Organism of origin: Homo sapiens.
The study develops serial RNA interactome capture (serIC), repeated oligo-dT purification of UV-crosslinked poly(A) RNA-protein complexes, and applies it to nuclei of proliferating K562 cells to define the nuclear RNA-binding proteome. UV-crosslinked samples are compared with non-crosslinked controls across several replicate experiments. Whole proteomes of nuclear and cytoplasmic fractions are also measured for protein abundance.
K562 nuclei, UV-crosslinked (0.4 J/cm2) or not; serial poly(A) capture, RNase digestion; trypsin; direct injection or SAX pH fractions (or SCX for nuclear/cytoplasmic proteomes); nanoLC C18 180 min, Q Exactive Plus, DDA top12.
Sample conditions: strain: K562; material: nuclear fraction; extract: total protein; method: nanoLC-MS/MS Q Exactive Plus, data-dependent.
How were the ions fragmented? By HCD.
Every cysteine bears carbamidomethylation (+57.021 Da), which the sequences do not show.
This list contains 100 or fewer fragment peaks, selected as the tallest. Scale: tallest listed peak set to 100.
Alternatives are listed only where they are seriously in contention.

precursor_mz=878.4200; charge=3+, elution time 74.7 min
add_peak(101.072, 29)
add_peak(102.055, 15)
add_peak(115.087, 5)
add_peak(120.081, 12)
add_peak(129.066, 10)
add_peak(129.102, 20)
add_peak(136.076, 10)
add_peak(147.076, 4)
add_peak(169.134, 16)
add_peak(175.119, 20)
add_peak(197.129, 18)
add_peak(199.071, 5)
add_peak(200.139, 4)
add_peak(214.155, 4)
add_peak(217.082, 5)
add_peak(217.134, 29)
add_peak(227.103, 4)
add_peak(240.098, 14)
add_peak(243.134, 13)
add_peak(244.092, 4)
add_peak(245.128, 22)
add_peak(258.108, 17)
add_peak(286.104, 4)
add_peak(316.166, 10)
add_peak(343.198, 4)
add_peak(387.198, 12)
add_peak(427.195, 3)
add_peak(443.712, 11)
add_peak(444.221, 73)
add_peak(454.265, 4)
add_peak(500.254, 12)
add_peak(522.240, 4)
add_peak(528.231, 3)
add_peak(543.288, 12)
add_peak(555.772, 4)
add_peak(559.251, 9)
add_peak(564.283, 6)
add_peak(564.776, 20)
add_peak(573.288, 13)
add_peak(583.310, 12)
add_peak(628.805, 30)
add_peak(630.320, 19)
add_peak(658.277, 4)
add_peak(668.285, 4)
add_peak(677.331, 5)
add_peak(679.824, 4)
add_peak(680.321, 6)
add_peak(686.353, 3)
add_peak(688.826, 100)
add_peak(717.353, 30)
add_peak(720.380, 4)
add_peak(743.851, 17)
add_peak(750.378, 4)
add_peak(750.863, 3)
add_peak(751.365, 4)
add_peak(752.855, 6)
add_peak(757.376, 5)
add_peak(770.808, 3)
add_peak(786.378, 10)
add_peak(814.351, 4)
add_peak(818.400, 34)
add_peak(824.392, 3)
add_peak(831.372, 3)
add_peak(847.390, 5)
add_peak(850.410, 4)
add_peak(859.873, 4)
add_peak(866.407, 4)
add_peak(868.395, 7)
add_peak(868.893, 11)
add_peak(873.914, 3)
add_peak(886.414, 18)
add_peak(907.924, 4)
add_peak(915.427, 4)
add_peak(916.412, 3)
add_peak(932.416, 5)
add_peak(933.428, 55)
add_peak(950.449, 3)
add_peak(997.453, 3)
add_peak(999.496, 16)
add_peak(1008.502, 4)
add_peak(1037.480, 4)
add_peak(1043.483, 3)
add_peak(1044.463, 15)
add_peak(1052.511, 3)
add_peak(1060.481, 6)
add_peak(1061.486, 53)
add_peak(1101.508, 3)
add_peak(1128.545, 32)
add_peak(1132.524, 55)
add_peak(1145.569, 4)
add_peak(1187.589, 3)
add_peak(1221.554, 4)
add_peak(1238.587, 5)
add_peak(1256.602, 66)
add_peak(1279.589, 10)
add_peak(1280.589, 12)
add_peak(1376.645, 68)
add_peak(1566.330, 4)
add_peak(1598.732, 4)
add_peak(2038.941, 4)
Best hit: PVKEESSELEQPFAQDTSSVGPDR with an M+1 precursor 90%
Elemental formula: C111H174N30O44
Monoisotopic mass: 2631.2300 Da
Stretches of unproven order: P1-V2, K3-E4, P22-D23
Ions assigned: 175.119 (y1 +R), 387.198 (y3 +PD), 444.221 (y4 +G), 543.288 (y5 +V), 630.320 (y6 +S), 717.353 (y7 +S), 818.400 (y8 +T), 933.428 (y9 +D), 1061.486 (y10 +Q), 1132.524 (y11 +A), 1279.589 (y12 +F), 1376.645 (y13 +P), 688.826 (y13^2+), 752.855 (y14^2+ +Q), 873.914 (y16^2+ +LE), 197.129 (b2 +PV), 454.265 (b4 +KE), 583.310 (b5 +E), 757.376 (b7 +SS), 886.414 (b8 +E), 443.712 (b8^2+), 999.496 (b9 +L), 500.254 (b9^2+), 1128.545 (b10 +E), 564.776 (b10^2+), 1256.602 (b11 +Q), 628.805 (b11^2+), 677.331 (b12^2+ +P), 750.863 (b13^2+ +F), 786.378 (b14^2+ +A), 850.410 (b15^2+ +Q), 907.924 (b16^2+ +D), 427.195 (y4-NH3), 1043.483 (y10-H2O), 1044.463 (y10-NH3), 522.240 (y10-H2O^2+), 679.824 (y13-H2O^2+), 743.851 (y14-H2O^2+), 555.772 (b10-H2O^2+), 1238.587 (b11-H2O), 169.134 (a2), 199.071 (ES-H2O internal), 217.082 (ES internal), 217.134 (PF-CO internal), 240.098 (EQ-H2O internal), 243.134 (EL internal), 244.092 (QD internal), 245.128 (PF internal), 258.108 (EQ internal), 316.166 (PFA internal), 559.251 (PFAQD internal), 101.072 (imm(Q)), 102.055 (imm(E)), 120.081 (imm(F)), 680.321 (y13-H2O^2+ isotope), 751.365 (b13^2+ isotope), 1280.589 (y12 isotope)